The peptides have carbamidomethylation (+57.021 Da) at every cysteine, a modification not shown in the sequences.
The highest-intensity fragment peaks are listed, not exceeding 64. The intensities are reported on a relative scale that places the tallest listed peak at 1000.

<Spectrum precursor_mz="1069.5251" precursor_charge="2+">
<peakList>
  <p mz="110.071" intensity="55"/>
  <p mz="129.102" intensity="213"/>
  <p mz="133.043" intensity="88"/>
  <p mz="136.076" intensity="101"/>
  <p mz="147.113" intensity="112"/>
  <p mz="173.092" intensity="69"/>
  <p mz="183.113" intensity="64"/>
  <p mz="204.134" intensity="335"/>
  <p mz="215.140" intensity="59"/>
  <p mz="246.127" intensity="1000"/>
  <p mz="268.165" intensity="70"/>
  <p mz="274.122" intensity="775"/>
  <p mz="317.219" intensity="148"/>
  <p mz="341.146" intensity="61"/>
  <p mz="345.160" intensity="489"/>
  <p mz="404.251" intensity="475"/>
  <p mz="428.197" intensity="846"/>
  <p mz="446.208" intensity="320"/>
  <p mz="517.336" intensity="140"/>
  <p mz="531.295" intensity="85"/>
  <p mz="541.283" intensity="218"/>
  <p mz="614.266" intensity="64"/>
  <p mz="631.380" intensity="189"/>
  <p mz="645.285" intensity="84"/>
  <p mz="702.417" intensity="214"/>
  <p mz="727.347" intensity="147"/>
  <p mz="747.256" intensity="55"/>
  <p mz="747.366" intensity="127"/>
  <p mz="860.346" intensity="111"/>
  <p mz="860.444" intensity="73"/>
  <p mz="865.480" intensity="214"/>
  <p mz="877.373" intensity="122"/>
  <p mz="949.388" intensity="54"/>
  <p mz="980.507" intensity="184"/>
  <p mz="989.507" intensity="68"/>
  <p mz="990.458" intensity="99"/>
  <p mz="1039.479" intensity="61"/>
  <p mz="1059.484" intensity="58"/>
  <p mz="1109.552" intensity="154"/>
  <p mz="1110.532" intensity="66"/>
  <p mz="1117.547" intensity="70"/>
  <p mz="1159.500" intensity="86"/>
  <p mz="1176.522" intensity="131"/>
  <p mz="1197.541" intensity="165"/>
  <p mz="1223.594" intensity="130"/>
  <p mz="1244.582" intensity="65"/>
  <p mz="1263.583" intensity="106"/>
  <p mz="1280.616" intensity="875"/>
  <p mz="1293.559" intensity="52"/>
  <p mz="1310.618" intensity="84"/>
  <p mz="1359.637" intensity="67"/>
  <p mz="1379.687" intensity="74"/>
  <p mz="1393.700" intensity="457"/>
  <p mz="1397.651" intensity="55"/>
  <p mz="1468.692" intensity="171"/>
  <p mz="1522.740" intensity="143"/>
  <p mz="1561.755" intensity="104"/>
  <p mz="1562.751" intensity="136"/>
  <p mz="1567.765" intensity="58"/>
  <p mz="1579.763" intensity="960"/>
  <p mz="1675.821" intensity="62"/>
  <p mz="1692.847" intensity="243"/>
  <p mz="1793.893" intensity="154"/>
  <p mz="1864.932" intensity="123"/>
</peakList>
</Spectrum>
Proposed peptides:
1) CIATIGEIGNEDYANISIGK	99%
Modifications: only the fixed ones
Observed mass: 2137.036 Da
Assignments: a2 at 246.127, y15 at 1579.763, y12 at 1280.616, b4-H2O at 428.197, b2 at 274.122, b3 at 345.160, y4 at 404.251, y13 at 1393.700, y2 at 204.134, b4 at 446.208, y16 at 1692.847, b5-H2O at 541.283, y8 at 865.480, y7 at 702.417, y1-H2O at 129.102, y6 at 631.380, y9 at 980.507, y10 at 1109.552, y17 at 1793.893, y3 at 317.219, b7-H2O at 727.347, y14 at 1522.740, y5 at 517.336, y15-H2O M+1 at 1562.751, y11 at 1223.594, y18 at 1864.932, y1 at 147.113, y12-NH3 at 1263.583, y15-H2O at 1561.755, imm Y at 136.076, a1 at 133.043, int. AT at 173.092, y19^2 at 989.507, y16-NH3 at 1675.821, int. TI at 215.140

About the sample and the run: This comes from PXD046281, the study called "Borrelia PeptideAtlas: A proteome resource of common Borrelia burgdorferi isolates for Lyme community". This sample is of Borreliella burgdorferi origin. The sample: run type: fraction series; strain: B31-5A4; extract: total proteome, high pH reversed-phase fractionation; fraction: fraction 1.